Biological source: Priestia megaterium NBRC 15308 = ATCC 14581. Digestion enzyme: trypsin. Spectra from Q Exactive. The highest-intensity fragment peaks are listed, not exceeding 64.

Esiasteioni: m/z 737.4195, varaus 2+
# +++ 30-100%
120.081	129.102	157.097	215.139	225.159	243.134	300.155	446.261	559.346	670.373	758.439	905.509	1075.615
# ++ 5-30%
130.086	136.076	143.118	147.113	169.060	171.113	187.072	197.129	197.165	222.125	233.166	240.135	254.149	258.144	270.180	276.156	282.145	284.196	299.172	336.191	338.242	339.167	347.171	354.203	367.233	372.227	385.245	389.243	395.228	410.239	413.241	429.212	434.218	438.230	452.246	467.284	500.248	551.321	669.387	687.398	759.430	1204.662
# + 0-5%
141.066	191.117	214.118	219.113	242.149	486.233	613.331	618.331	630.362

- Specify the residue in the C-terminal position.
  K = lysine.

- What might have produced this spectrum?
  GVLEGLFAQLGLEK
Assignment confidence: 99%

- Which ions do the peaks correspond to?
  m/z 120.081: imm(F)
m/z 129.102: a2
m/z 130.086: y1-17
m/z 143.118: internal GL-28
m/z 147.113: y1
m/z 157.097: b2
m/z 169.060: internal EG-18
m/z 171.113: internal GL
m/z 187.072: internal EG
m/z 191.117: internal FA-28
m/z 215.139: internal LE-28
m/z 219.113: internal FA
m/z 242.149: internal QL
m/z 243.134: internal LE
m/z 258.144: y2-18
m/z 270.180: b3
m/z 276.156: y2
m/z 282.145: internal LEG-18
m/z 284.196: internal LGL
m/z 299.172: internal QLG
m/z 300.155: internal LEG
m/z 347.171: internal FAQ
m/z 389.243: y3
m/z 413.241: internal LEGL
m/z 438.230: b5-18
m/z 446.261: y4
m/z 551.321: b6-18
m/z 559.346: y5
m/z 669.387: y6-18
m/z 670.373: y6-17
m/z 687.398: y6
m/z 758.439: y7
m/z 905.509: y8
m/z 1075.615: y10
m/z 1204.662: y11

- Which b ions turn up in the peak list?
  b2 and b3.

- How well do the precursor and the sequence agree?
  Since the calculated m/z is 737.4192, the error works out to +0.4 ppm.